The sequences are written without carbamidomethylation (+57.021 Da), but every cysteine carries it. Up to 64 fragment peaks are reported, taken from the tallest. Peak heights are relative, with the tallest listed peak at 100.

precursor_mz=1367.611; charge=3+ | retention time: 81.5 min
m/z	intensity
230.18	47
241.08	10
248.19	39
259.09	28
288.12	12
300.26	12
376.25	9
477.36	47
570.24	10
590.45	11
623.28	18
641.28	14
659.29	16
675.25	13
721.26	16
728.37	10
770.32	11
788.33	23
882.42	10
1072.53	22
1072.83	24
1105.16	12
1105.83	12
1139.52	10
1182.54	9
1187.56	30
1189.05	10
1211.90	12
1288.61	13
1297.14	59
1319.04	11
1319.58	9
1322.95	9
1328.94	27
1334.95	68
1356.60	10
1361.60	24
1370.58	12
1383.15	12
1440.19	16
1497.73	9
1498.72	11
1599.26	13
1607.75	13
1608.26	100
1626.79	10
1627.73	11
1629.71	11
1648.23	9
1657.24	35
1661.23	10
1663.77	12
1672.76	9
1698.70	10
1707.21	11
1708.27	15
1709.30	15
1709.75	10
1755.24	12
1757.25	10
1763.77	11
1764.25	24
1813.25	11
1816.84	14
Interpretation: EEISEAEPGGGS[Phospho]LGDGR[Label:13C(6)]PPEESAHEMMEEEEEIPK[Label:2H(4)]PK[Label:2H(4)] (very likely)
Modified residues: phosphorylation on S12, a heavy SILAC label on R17, a SILAC label on K35 and a SILAC label on K37 | Bond coverage: 12 of 36 | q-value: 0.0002 | Species: Homo sapiens
Fragment annotation: 230.18 -> y2-H2O, 241.08 -> b2-H2O, 248.19 -> y2, 259.09 -> b2, 288.12 -> internal SEA, 477.36 -> y4, 570.24 -> b5-H2O, 590.45 -> y5, 641.28 -> b6-H2O, 659.29 -> b6, 770.32 -> b7-H2O, 788.33 -> b7, 882.42 -> y14 2+, 1187.56 -> y20 2+, 1189.05 -> b24-H3PO4 2+, 1288.61 -> y22-NH3 2+, 1297.14 -> y22 2+, 1334.95 -> parent-H3PO4 3+, 1361.60 -> parent-H2O 3+, 1383.15 -> y24 2+, 1497.73 -> y12, 1608.26 -> y30-H3PO4 2+, 1626.79 -> y13, 1629.71 -> b17-H3PO4, 1648.23 -> y30-H2O 2+, 1657.24 -> y30 2+, 1672.76 -> y31-H3PO4 2+, 1707.21 -> b32-H3PO4 2+, 1763.77 -> b33-H3PO4 2+, 1816.84 -> y15-H2O

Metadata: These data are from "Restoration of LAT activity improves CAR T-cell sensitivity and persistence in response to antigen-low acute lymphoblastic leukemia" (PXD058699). Origin (species): Homo sapiens. Recorded for this sample: strain: Jurkat (CD22BBz CAR clone) co-incubated with NALM6; material: cells; time: 15 min co-incubation; extract: phosphopeptides (TiO2 and Fe-NTA enrichment); fraction: high pH fraction 5. Enzyme used for proteolysis: trypsin. Fragmentation by HCD; spectra measured on Q Exactive HF-X.